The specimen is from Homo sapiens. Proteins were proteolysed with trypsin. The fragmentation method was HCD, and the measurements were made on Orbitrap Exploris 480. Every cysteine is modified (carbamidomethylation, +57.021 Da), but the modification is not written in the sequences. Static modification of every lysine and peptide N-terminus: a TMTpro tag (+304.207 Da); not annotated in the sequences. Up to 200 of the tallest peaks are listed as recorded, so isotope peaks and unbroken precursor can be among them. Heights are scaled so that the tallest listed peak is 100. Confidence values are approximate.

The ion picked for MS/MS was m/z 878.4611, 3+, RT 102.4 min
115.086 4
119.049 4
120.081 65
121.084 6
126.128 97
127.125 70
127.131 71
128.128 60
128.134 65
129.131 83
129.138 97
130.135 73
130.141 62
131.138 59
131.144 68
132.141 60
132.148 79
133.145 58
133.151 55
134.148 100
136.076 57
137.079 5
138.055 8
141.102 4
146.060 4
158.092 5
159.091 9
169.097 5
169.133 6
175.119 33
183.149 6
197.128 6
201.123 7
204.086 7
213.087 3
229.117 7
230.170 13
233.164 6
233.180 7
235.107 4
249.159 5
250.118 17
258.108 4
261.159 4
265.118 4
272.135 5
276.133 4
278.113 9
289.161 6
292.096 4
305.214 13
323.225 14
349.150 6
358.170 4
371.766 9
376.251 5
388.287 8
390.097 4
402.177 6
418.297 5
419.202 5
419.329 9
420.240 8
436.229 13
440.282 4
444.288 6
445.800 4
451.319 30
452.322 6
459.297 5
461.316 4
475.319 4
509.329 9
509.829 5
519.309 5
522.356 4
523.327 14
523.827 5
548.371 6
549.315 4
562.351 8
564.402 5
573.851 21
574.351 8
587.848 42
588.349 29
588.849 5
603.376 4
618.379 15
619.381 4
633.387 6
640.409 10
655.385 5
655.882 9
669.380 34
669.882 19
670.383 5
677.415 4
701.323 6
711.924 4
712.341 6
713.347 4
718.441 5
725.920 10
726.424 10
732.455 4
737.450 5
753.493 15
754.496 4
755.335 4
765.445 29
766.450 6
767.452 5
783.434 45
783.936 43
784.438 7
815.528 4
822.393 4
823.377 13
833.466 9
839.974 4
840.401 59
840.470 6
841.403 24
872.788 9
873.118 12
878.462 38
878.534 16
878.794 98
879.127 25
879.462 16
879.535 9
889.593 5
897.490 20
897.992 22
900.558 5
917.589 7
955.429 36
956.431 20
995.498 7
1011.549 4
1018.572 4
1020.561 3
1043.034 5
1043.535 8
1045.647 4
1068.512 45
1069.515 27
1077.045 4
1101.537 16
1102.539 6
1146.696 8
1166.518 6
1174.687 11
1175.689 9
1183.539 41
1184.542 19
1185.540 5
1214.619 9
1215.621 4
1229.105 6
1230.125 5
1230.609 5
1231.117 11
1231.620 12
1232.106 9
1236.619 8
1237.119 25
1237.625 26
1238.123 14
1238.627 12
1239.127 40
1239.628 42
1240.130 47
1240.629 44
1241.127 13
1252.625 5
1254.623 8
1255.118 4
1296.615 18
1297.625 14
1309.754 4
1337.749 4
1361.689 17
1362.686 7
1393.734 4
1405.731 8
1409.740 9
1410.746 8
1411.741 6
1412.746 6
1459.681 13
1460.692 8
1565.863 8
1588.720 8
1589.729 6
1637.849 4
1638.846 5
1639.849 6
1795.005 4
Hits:
1) RPVLFQEYLDIDQM[Dioxidation]IFNR (fairly high)
Explained intensity: 72% | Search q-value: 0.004 | Source protein: Amine oxidase [copper-containing] 3 (AOC3, Q16853) | Position in protein: 169-186 | Organism: Homo sapiens | Stretches of unproven order: P2-F5
Peaks accounted for: imm. F = 120.08; imm. F M+1 = 121.08; tag reporter = 126.13; tag reporter = 127.13; tag reporter = 127.13; tag reporter = 128.13; tag reporter = 128.13; tag reporter = 129.13; tag reporter = 129.14; tag reporter = 130.14; tag reporter = 130.14; tag reporter = 131.14; tag reporter = 131.14; tag reporter = 132.14; tag reporter = 132.15; tag reporter = 133.15; tag reporter = 133.15; tag reporter = 134.15; imm. Y = 136.08; imm. Y M+1 = 137.08; y1-17 = 158.09; internal PV-28 = 169.13; y1 = 175.12; internal PV = 197.13; internal LD-28 = 201.12; internal LD = 229.12; internal LF-28 = 233.16; internal QE = 258.11; internal LF = 261.16; y2-17 = 272.14; internal FQ = 276.13; y2 = 289.16; internal QM[Dioxidation] = 292.10; intact tag = 305.21; y3-17 = 419.20; y3 = 436.23; b5^2 = 459.30; b1 = 461.32; b6^2 = 523.33; b6^2 M+1 = 523.83; y4 = 549.32; b7^2 = 587.85; b7^2 M+1 = 588.35; b7^2 M+2 = 588.85; b3-17 = 640.41; b8^2 = 669.38; b8^2 M+1 = 669.88; b8^2 M+2 = 670.38; y5 = 712.34; y5 M+1 = 713.35; b9^2 = 725.92; b9^2 M+1 = 726.42; b4-17 = 753.49; b4-17 M+1 = 754.50; b10^2 = 783.43; b10^2 M+1 = 783.94; b10^2 M+2 = 784.44; y6-17 = 823.38; b11^2 = 839.97; y6 = 840.40; b11^2 M+1 = 840.47; y6 M+1 = 841.40; precursor-17^3 = 872.79; precursor-17^3 M+1 = 873.12; precursor^3 = 878.46; precursor^3 M+1 = 878.79; precursor^3 M+2 = 879.13; precursor^3 M+3 = 879.46; a5 = 889.59; b12^2 = 897.49; b12^2 M+1 = 897.99; b5-17 = 900.56; b5 = 917.59; y7 = 955.43; y7 M+1 = 956.43; b14^2 = 1043.03; b14^2 M+1 = 1043.54; b6 = 1045.65; y8 = 1068.51; y8 M+1 = 1069.52; a7 = 1146.70; y9-17 = 1166.52; b7 = 1174.69; b7 M+1 = 1175.69; y9 = 1183.54; y9 M+1 = 1184.54; y9 M+2 = 1185.54; b17^2 = 1230.13; y10 = 1296.62; y10 M+1 = 1297.63; a8 = 1309.75; b8 = 1337.75; y11 = 1459.68; y11 M+1 = 1460.69; b10 = 1565.86; y12 = 1588.72; y12 M+1 = 1589.73